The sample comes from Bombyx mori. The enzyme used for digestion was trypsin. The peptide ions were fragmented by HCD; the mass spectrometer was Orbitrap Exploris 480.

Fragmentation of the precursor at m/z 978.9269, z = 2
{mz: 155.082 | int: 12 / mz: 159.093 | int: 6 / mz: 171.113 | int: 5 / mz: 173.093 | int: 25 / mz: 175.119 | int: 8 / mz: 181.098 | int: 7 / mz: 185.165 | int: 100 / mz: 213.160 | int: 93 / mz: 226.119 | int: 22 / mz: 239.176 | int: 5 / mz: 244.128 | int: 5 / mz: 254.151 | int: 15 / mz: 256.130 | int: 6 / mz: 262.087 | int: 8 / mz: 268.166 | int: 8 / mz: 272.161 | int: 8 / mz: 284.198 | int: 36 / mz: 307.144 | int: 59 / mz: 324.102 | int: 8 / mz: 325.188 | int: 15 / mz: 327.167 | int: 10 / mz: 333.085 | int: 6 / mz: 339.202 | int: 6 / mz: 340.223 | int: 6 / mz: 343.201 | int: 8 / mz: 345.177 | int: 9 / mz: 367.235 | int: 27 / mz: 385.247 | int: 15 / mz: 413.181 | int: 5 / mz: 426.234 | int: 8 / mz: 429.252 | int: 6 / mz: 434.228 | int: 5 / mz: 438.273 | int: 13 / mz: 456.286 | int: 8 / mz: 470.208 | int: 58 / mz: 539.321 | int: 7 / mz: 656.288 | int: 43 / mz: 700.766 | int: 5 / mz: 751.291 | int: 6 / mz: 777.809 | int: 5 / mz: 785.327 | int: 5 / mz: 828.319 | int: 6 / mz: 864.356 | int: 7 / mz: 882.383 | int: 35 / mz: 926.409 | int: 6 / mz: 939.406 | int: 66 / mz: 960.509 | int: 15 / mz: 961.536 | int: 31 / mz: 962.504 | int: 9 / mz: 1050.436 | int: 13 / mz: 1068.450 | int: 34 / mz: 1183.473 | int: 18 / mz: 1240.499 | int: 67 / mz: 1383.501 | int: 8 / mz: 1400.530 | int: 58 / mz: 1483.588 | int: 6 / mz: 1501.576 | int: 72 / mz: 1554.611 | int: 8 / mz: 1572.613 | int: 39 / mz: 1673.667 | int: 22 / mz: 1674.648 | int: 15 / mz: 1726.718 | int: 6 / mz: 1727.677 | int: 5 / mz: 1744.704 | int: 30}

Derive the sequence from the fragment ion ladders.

A precursor at m/z 978.9269 with charge 2+ means a neutral mass of 1955.839 Da.

y ladder, starting at 19.018 for water plus a proton, read from the C-terminus:
y2 307.144: +288.126 = tentatively C(+57.02) + K, order unknown
y3 470.208: +163.064 = Y
y4 656.288: +186.080 = W
y5 785.327: +129.039 = E
y6 882.383: +97.056 = P
y7 939.406: +57.023 = G
y8 1068.450: +129.044 = E
y9 1183.473: +115.023 = D
y10 1240.499: +57.026 = G
y11 1400.530: +160.031 = C(+57.02)
y12 1501.576: +101.046 = T
y13 1572.613: +71.037 = A
y14 1673.667: +101.054 = T
y15 1744.704: +71.037 = A
Last y ion to whole peptide (MH+): 212.14 = tentatively L/I + V, order unknown

We read the b series from the N-terminus, starting from a proton (1.007):
b2 213.160: +212.153 = tentatively L/I + V, order unknown
b3 284.198: +71.038 = A
b4 385.247: +101.049 = T
b5 456.286: +71.039 = A

So far the sequence reads <212.153>ATATC(+57.02)GDEGPEWY<288.126>, with masses in place of the unread parts.

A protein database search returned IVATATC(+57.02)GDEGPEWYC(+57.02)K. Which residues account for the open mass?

Gap 212.153 -> IV (212.152)
Gap 288.126 -> C(+57.02)K (288.126)
Total: 1955.839 Da calculated, 1955.839 Da from the precursor.

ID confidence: very strong, 99%
Peak labels: 155.082 [internal-GP], 159.093 [immonium W], 171.113 [internal-VA], 173.093 [internal-AT], 185.165 [a2], 213.160 [b2], 226.119 [internal-ATA-H2O], 244.128 [internal-ATA], 254.151 [internal-VAT-H2O], 262.087 [internal-TC(+57.02)], 272.161 [internal-VAT], 284.198 [b3], 307.144 [y2], 324.102 [internal-YC(+57.02)], 333.085 [internal-C(+57.02)GD], 343.201 [internal-VATA], 345.177 [internal-ATAT], 367.235 [b4-H2O], 385.247 [b4], 413.181 [internal-PEW], 438.273 [b5-H2O], 456.286 [b5], 470.208 [y3], 539.321 [b6-H2O], 656.288 [y4], 700.766 [y11^2+], 751.291 [y12^2+], 777.809 [y13-H2O^2+], 785.327 [y5], 882.383 [y6], 939.406 [y7], 1050.436 [y8-H2O], 1068.450 [y8], 1183.473 [y9], 1240.499 [y10], 1383.501 [y11-NH3], 1400.530 [y11], 1501.576 [y12], 1554.611 [y13-H2O], 1572.613 [y13], 1673.667 [y14], 1727.677 [y15-NH3], 1744.704 [y15]